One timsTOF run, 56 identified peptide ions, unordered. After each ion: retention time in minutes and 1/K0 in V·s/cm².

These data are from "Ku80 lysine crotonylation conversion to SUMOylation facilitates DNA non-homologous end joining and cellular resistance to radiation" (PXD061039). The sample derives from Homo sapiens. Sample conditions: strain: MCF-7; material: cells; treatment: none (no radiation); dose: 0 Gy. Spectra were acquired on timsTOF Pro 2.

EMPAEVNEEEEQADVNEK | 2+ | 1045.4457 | 23.5 min | 1.167
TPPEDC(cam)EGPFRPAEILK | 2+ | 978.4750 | 40.9 min | 1.147
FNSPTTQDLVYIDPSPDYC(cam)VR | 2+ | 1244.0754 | 60.7 min | 1.290
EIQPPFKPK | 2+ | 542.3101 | 15.1 min | 0.864
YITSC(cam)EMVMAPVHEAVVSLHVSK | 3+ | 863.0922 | 60.2 min | 1.030
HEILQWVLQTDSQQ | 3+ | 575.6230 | 61.6 min | 0.857
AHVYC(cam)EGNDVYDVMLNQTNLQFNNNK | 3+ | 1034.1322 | 56.9 min | 1.038
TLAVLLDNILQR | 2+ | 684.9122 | 78.6 min | 1.026
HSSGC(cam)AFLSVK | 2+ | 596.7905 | 12.7 min | 0.925
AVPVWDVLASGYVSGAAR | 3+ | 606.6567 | 75.2 min | 0.946
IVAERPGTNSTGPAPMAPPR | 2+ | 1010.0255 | 17.9 min | 1.160
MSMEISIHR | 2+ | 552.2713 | 22.3 min | 0.885
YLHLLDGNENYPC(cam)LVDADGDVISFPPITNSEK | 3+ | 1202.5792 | 79.3 min | 1.174
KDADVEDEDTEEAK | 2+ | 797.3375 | 5.5 min | 1.020
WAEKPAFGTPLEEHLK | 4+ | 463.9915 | 33.5 min | 0.849
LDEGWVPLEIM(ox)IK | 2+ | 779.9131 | 72.7 min | 1.057
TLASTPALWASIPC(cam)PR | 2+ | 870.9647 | 62.4 min | 1.125
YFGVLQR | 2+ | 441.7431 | 26.2 min | 0.824
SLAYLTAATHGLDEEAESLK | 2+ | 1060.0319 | 58.2 min | 1.301
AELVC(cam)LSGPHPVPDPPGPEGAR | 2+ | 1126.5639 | 39.5 min | 1.254
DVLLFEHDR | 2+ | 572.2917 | 30.3 min | 0.922
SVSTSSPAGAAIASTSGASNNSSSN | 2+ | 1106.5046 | 23.7 min | 1.258
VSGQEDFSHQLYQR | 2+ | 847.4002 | 18.7 min | 1.114
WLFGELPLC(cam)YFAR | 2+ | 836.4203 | 85.1 min | 1.106
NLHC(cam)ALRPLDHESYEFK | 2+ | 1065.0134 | 24.7 min | 1.229
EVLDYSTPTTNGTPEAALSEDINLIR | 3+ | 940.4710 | 75.3 min | 1.173
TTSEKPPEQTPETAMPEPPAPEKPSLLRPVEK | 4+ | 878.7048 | 34.5 min | 1.007
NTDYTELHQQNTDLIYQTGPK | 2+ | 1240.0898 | 32.6 min | 1.295
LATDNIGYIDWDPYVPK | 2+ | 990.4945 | 71.6 min | 1.181
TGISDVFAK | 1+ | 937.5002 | 30.1 min | 1.125
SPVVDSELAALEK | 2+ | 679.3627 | 43.3 min | 0.990
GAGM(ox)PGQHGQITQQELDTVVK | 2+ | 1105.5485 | 27.9 min | 1.220
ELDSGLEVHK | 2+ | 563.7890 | 10.6 min | 0.893
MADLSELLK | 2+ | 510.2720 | 52.3 min | 0.838
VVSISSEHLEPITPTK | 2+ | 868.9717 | 31.5 min | 1.145
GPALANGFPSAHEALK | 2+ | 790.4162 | 28.0 min | 1.089
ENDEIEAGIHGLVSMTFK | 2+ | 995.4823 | 72.7 min | 1.181
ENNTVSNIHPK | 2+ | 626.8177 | 3.8 min | 0.944
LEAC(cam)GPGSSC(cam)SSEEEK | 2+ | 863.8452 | 6.8 min | 1.063
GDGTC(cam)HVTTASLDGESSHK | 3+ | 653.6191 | 6.7 min | 0.934
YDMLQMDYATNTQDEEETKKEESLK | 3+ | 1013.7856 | 35.2 min | 1.048
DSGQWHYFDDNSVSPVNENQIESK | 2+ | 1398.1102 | 46.7 min | 1.337
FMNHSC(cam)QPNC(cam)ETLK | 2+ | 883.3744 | 9.2 min | 1.087
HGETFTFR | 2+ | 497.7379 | 10.8 min | 0.840
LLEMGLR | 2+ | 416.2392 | 29.7 min | 0.778
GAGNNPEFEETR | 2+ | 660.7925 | 8.2 min | 0.954
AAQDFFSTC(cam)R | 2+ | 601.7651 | 24.0 min | 0.900
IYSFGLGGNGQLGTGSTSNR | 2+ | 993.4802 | 43.5 min | 1.169
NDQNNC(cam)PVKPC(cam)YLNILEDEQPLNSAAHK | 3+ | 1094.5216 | 52.0 min | 1.088
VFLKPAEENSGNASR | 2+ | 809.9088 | 8.9 min | 1.074
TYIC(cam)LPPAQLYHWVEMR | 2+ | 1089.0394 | 73.8 min | 1.282
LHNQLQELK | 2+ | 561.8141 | 8.0 min | 0.929
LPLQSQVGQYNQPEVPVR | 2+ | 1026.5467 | 42.3 min | 1.182
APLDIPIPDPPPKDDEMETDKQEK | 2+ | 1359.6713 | 42.7 min | 1.305
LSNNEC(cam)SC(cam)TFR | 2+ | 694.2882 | 8.3 min | 0.970
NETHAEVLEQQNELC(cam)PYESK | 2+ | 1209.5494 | 26.8 min | 1.249